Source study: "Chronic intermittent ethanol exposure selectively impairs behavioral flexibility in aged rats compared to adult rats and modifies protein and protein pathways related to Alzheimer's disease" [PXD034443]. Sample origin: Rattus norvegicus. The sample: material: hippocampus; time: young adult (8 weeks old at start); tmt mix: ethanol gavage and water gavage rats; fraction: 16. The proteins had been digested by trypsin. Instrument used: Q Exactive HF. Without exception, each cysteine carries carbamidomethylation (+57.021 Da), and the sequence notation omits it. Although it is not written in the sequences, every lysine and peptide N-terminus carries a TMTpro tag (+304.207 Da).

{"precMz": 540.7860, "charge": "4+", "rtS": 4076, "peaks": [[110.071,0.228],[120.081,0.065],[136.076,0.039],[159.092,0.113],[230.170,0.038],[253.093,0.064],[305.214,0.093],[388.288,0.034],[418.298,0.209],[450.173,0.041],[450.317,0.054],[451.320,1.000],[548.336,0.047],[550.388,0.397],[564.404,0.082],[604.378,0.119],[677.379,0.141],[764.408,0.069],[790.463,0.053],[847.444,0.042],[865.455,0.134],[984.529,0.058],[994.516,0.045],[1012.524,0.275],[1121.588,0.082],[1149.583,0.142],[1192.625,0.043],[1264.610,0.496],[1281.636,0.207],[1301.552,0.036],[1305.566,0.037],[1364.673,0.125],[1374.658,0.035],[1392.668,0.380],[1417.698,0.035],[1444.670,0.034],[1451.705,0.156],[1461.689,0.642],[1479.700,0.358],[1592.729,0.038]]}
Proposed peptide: LWCTFHDQSMVK
Confidence: 99%
Mods: only the fixed ones; Molecular formula: C85[13C]14H152N20[15N]4O25S2; Calculated monoisotopic mass: 2159.1153 Da; Precursor error: -0.2 ppm; Matched intensity: 85%; Backbone bonds with an ion: 11 of 11; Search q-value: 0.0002
Identified fragments:
110.071 immonium H
120.081 immonium F
159.092 immonium W
253.093 internal-HD
305.214 tag ion
418.298 b1
451.320 y1
550.388 y2
604.378 b2
764.408 b3
847.444 b4-H2O
865.455 b4
984.529 a5
994.516 b5-H2O
1012.524 b5
1121.588 a6
1149.583 b6
1264.610 b7
1364.673 a8
1374.658 b8-H2O
1392.668 b8
1451.705 a9
1461.689 b9-H2O
1479.700 b9
1592.729 b10-H2O